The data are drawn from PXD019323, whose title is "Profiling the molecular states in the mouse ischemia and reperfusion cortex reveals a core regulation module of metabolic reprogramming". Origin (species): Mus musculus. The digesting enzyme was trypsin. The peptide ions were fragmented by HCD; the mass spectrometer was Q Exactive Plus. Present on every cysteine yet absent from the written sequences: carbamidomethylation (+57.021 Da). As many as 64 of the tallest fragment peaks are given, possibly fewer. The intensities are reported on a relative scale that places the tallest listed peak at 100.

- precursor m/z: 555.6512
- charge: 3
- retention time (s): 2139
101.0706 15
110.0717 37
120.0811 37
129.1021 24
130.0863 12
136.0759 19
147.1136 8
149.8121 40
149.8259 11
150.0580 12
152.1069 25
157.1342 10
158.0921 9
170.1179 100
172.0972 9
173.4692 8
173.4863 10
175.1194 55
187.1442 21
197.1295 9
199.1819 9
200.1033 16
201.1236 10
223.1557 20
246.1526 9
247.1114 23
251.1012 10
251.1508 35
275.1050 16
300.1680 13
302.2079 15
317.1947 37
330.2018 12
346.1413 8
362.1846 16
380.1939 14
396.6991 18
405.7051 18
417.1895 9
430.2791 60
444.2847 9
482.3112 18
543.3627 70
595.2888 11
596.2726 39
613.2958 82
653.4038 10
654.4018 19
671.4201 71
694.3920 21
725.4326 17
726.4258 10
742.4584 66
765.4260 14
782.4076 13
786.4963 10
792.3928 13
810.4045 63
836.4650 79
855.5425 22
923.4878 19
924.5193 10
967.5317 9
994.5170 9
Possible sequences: {"HLESEK[hydroxyisobutyryl]LAQILAAR": "90%"}
Modified residues: hydroxyisobutyrylation on K6
Formula: C73H125N21O23
Error: +3.6 ppm
Intensity explained: 51%
Cleavages seen: 11 of 13
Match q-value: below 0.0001
Organism: Mus musculus
Residues whose order the peaks leave open: H1-L2, S4-E5
Ion assignments: 671.4201 = y6 | 543.3627 = y5 | 742.4584 = y7 | 810.4045 = b6 | 430.2791 = y4 | 175.1194 = y1 | 596.2726 = b5 | 110.0717 = immonium H | 317.1947 = y3 | 251.1508 = b2 | 855.5425 = y8 | 223.1557 = a2 | 654.4018 = y6-NH3 | 923.4878 = b7 | 405.7051 = b6^2 | 396.6991 = b6-H2O^2 | 725.4326 = y7-NH3 | 200.1033 = internal-AQ | 362.1846 = b3-H2O | 101.0706 = immonium Q | 380.1939 = b3 | 792.3928 = b6-H2O | 300.1680 = y3-NH3 | 782.4076 = a6 | 994.5170 = b8 | 158.0921 = y1-NH3 | 246.1526 = y2